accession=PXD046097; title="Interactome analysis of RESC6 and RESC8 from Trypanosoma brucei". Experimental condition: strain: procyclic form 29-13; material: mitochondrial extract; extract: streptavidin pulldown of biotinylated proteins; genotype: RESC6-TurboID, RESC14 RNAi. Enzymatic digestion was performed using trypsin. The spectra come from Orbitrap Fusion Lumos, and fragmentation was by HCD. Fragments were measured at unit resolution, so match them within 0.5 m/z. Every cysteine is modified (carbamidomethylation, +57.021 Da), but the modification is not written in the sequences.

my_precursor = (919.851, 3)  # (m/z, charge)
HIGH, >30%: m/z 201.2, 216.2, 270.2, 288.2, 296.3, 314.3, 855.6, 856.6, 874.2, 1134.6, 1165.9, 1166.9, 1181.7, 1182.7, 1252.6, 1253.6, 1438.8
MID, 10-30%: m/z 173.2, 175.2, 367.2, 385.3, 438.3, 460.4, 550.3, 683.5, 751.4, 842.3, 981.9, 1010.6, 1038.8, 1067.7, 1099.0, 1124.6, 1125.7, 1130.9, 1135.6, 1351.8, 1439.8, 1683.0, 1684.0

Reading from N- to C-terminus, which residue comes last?
The residue is arginine (R).

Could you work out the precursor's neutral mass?
The value is 2756.531 Da, the product of (m/z − 1.00728) and 3.

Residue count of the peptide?
27 residues long.

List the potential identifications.
LSLLANALSKPTLTSLSKPAGDM[Oxidation]VASR, 0.99

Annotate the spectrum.
175.2 -> y1, 751.4 -> y7, 460.4 -> y9^2+, 1134.6 -> y11, 874.2 -> y17^2+, 981.9 -> y19^2+, 1130.9 -> y22^2+, 1165.9 -> y23^2+, 201.2 -> b2, 314.3 -> b3, 683.5 -> b7, 296.3 -> b3-H2O, 173.2 -> a2, 855.6 -> a9 or b17^2+, 1135.6 -> y11 isotope

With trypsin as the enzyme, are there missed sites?
None present.